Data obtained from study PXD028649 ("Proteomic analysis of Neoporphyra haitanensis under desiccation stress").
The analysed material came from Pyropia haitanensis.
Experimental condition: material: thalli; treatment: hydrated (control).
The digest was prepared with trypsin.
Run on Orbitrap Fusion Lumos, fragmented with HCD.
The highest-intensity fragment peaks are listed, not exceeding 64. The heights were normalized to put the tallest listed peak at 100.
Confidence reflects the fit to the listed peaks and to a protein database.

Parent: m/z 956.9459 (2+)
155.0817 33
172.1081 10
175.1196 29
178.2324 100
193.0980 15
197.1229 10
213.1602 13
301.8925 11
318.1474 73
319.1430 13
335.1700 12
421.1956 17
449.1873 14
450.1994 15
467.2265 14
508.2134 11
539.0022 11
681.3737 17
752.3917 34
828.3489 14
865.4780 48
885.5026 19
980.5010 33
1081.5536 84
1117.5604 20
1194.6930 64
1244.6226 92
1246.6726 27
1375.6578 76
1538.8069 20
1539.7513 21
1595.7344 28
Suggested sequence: GYPGYMYTDLATLYER (prob. 98%)
Mods: none
Monoisotopic mass: 1911.8713 Da
Share of listed intensity explained: 59%
Bonds covered: 9 of 15
Protein match: Uncharacterized protein (I4F81_007265, A0ACC3C347)
Residues: 313-328
Interpreted peaks:
  155.0817 int PG
  175.1196 y1
  193.0980 a2
  318.1474 b3
  449.1873 int PGYM
  450.1994 y3-NH3
  467.2265 y3
  752.3917 y6
  865.4780 y7
  980.5010 y8
  1081.5536 y9
  1244.6226 y10
  1375.6578 y11
  1595.7344 y13